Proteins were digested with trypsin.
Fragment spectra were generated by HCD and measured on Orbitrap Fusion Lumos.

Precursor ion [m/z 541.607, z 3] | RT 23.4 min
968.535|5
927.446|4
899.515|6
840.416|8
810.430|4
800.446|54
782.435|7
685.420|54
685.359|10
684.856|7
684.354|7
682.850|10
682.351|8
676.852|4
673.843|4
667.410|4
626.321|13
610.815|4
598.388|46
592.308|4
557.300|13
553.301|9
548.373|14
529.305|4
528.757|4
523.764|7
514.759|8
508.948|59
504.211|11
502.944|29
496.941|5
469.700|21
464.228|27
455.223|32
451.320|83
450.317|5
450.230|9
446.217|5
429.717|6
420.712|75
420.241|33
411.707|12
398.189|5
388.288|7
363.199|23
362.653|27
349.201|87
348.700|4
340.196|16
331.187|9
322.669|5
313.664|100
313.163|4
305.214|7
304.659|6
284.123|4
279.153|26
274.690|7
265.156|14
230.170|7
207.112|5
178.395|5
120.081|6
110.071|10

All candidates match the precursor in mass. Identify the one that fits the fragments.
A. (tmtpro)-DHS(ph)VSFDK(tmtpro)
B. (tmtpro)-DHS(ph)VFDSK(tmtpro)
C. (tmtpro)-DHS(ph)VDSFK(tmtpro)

Choose C, (tmtpro)-DHS(ph)VDSFK(tmtpro).

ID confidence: 0.99
Peak labels:
  110.071 immonium H
  120.081 immonium F
  279.153 b2²⁺
  305.214 cleaved tag
  313.664 b3-H3PO4²⁺
  362.653 b3²⁺
  363.199 b4-H3PO4²⁺
  420.241 b1
  420.712 b5-H3PO4²⁺
  451.320 y1
  464.228 b6-H3PO4²⁺
  469.700 b5²⁺
  504.211 b6-H2O²⁺
  508.948 parent-H3PO4³⁺
  529.305 a2
  553.301 y7-H3PO4²⁺
  557.300 b2
  598.388 y2
  626.321 b3-H3PO4
  667.410 y3-H2O
  685.420 y3
  782.435 y4-H2O
  800.446 y4
  840.416 b5-H3PO4
  899.515 y5
  927.446 b6-H3PO4
  968.535 y6-H3PO4